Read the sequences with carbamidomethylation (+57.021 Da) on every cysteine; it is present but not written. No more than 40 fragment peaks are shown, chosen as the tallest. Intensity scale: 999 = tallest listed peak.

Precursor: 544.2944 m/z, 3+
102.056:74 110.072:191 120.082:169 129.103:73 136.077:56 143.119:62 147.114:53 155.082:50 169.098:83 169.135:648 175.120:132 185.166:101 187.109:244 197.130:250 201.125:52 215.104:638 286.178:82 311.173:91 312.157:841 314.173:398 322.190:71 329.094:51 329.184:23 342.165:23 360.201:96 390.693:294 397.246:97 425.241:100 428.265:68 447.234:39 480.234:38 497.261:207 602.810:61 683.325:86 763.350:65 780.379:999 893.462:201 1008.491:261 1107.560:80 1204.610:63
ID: VDVIPVN[+0.9840]LPGEHGQR
Assignment confidence: 0.99
Molecular formula: C71H115N21O23
Monoisotopic mass: 1629.8475 Da
Precursor mass error: +8.5 ppm
Share of listed intensity explained: 85%
Bond coverage: 11 of 14
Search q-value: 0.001
From protein: Fibronectin (FN1, P02751)
Observed mass: 1629.861 Da
Peak assignments:
102.056	immonium E
110.072	immonium H
155.082	PG internal
169.135	PV-CO internal
175.120	y1
187.109	a2
197.130	PV internal
215.104	b2
286.178	a3
312.157	PVN[+0.9840] internal
314.173	b3
342.165	y6^2
360.201	y3
390.693	y7^2
425.241	DVIP internal
447.234	y8^2
480.234	y4-NH3
497.261	y4
602.810	y11^2
683.325	y6
763.350	y7-NH3
780.379	y7
893.462	y8
1008.491	y9
1107.560	y10
1204.610	y11

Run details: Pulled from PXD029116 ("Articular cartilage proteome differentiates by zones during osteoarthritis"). Species of origin: Homo sapiens. Proteins were digested with trypsin. Spectrometer: Q Exactive.